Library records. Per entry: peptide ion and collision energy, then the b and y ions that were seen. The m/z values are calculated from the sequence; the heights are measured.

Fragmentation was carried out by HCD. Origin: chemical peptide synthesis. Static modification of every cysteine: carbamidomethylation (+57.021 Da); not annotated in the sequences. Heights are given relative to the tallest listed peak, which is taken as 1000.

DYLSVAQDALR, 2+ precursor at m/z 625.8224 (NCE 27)
175.119, 60 y1
279.098, 1000 b2
288.203, 40 y2
359.240, 70 y3
386.719, 40 y7²⁺
392.182, 270 b3
430.235, 20 y8²⁺
474.267, 110 y4
479.214, 130 b4
486.777, 130 y9²⁺
578.282, 20 b5
602.326, 240 y5
649.319, 20 b6
673.363, 890 y6
772.431, 370 y7
859.463, 910 y8
972.547, 210 y9

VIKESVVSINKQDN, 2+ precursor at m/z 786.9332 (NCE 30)
213.160, 239 b2
376.146, 174 y3
470.297, 326 b4
504.241, 174 y4
557.329, 261 b5
618.284, 457 y5
656.398, 261 b6
680.857, 1000 y12²⁺
720.906, 348 b13²⁺
731.368, 326 y6
755.466, 283 b7
818.400, 804 y7
842.498, 152 b8
917.469, 543 y8
1016.537, 152 y9
1103.569, 457 y10
1197.720, 130 b11
1232.612, 370 y11
1360.707, 261 y12

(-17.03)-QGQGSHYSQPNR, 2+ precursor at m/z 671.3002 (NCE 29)
175.119, 150 y1
289.162, 40 y2
297.119, 150 b3
354.141, 70 b4
386.215, 1000 y3
441.173, 40 b5
451.217, 430 y7²⁺
494.733, 150 y8²⁺
514.273, 220 y4
523.244, 180 y9²⁺
578.232, 560 b6
587.273, 50 y10²⁺
601.305, 830 y5
615.784, 10 y11²⁺
741.295, 330 b7
764.369, 820 y6
828.327, 160 b8
901.427, 190 y7
956.386, 330 b9
988.460, 50 y8
1045.481, 50 y9
1167.481, 40 b11

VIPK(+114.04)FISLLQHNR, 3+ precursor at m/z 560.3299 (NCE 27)
213.160, 90 b2
289.162, 10 y2
334.185, 10 y5²⁺
426.221, 30 y3
554.279, 50 y4
564.320, 10 y9²⁺
667.363, 20 y5
685.389, 20 y10²⁺
733.915, 1000 y11²⁺
790.457, 10 y12²⁺
867.480, 30 y7
980.564, 10 y8
1127.632, 30 y9